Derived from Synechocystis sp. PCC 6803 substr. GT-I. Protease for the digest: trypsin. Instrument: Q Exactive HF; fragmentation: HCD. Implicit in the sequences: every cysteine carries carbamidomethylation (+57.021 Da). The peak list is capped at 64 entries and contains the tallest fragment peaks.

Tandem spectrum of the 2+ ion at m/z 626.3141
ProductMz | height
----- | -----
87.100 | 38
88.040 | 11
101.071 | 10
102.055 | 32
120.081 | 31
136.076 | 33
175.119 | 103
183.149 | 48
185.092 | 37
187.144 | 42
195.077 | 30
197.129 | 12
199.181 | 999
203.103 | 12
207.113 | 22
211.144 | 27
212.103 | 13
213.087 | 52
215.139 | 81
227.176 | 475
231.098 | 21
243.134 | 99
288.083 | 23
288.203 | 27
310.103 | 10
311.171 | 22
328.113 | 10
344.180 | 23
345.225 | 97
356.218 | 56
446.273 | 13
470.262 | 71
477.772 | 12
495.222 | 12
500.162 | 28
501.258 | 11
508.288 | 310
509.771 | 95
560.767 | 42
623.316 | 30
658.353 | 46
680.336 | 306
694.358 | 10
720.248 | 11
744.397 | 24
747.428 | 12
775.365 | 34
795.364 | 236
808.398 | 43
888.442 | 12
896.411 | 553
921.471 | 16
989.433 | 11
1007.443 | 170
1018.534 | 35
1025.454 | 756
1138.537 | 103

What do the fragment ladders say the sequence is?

In neutral form, the 2+ precursor at m/z 626.3141 has a mass of 1250.614 Da.

y ladder, starting at 19.018 for water plus a proton, read from the C-terminus:
y1 175.119: +156.101 = R
y2 288.203: +113.084 = L/I
y3 345.225: +57.022 = G
y4 508.288: +163.063 = Y
y5 623.316: +115.028 = D
y6 680.336: +57.020 = G
y7 795.364: +115.028 = D
y8 896.411: +101.047 = T
y9 1025.454: +129.043 = E
y10 1138.537: +113.083 = L/I
Beyond the last y ion, up to the whole peptide (MH+): 113.08 = L/I

b ions read from the N-terminal end; the starting point is a proton (1.007):
b2 227.176: +226.169 = maybe L/I + L/I
b3 356.218: +129.042 = E

It matches LLETDGDYGIR, which is 1250.614 Da by calculation. The steps do not tell L from I, so the letters chosen there are not shown by the ladders.

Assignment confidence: 99%
Ions assigned: D immonium = 88.040 | E immonium = 102.055 | Y immonium = 136.076 | y1 = 175.119 | a2 = 199.181 | int ET-CO = 203.103 | int ET-H2O = 213.087 | int LE-CO = 215.139 | b2 = 227.176 | int ET = 231.098 | int LE = 243.134 | int DGD = 288.083 | y2 = 288.203 | int LET = 344.180 | y3 = 345.225 | b3 = 356.218 | y4 = 508.288 | y10-H2O^2+ = 560.767 | y5 = 623.316 | y6 = 680.336 | y7 = 795.364 | y8 = 896.411 | y9-H2O = 1007.443 | y9 = 1025.454 | y10 = 1138.537